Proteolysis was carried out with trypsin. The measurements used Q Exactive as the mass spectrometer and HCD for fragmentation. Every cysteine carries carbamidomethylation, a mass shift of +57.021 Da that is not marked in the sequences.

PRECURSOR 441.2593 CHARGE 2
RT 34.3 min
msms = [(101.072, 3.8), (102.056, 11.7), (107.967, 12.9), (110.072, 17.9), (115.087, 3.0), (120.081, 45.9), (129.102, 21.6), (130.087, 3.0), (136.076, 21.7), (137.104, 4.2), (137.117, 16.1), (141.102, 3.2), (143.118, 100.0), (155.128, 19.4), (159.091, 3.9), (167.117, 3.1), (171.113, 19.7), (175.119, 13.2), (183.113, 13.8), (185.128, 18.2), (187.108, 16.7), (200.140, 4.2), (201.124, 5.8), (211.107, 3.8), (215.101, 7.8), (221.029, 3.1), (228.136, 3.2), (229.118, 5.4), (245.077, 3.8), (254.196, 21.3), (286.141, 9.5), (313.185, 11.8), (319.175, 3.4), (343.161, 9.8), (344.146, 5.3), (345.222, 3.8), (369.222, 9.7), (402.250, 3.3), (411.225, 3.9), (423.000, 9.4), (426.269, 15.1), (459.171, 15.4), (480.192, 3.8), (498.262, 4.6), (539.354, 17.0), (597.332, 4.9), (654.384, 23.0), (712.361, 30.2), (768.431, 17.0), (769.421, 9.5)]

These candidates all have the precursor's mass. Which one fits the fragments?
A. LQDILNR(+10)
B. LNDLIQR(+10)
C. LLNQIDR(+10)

B fits best.

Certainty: 0.99
Peaks accounted for: Imm-Q = 101.072, y1-H2O+ = 167.117, y1+ = 185.128, a2+ = 200.140, b2-NH3+ = 211.107, b2+ = 228.136, y2+ = 313.185, y5-NH3++ = 319.175, b3+ = 343.161, y3+ = 426.269, y4+ = 539.354, y5+ = 654.384, y6+ = 768.431